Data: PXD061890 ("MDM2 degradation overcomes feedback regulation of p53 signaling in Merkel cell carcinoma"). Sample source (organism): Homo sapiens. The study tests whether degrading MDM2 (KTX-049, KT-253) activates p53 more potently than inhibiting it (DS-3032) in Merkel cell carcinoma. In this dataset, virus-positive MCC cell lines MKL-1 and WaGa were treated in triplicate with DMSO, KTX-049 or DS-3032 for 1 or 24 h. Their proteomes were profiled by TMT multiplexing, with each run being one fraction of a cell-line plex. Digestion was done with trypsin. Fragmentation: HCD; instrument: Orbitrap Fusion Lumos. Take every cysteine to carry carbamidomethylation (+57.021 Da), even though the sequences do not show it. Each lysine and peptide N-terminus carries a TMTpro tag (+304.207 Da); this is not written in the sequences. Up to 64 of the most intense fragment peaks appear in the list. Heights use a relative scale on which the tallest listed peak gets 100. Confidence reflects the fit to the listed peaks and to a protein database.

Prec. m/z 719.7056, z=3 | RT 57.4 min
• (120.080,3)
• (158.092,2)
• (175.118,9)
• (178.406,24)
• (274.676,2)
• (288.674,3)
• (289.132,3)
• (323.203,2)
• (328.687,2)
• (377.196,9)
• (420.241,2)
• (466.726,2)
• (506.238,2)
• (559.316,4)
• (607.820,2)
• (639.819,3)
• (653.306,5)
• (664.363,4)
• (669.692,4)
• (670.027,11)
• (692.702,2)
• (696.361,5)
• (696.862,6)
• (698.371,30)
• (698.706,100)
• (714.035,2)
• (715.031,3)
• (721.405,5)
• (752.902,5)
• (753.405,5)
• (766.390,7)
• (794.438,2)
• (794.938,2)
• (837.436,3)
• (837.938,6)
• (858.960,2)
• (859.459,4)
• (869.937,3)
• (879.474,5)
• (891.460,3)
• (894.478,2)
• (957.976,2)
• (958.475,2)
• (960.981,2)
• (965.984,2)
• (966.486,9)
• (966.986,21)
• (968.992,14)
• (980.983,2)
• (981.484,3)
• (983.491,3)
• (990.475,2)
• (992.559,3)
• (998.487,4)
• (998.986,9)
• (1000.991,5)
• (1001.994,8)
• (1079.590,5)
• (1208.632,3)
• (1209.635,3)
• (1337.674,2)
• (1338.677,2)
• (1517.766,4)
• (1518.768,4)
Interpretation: DRPM[Oxidation]EESLLLFEAMR [0.99]
Elemental formula: C87[13C]7H154N22[15N]2O29S2
Theoretical neutral mass: 2156.0931 Da
Precursor error: +0.9 ppm
Cleavages seen: 12 of 14
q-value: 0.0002
From protein: Glutamine--tRNA ligase (QARS1, P47897)
Measured neutral mass: 2156.095 Da
Peaks accounted for:
120.08 → imm(F)
158.09 → y1-NH3
175.12 → y1
288.67 → b2^2+
289.13 → y2-NH3
328.69 → b3-NH3^2+
377.20 → y3
420.24 → b1
466.73 → b5-NH3^2+
506.24 → y4
559.32 → b2-NH3
639.82 → b8^2+
653.31 → y5
696.36 → b9^2+
696.86 → b9^2+ iso1
698.37 → prec-CH4SO^3+
714.04 → prec-NH3^3+
752.90 → b10^2+
753.41 → b10^2+ iso1
766.39 → y6
879.47 → y7
983.49 → b14-NH3^2+
992.56 → y8
1079.59 → y9
1208.63 → y10
1209.64 → y10 iso1
1337.67 → y11
1338.68 → y11 iso1
1517.77 → y13-CH4SO
1518.77 → y13-CH4SO iso1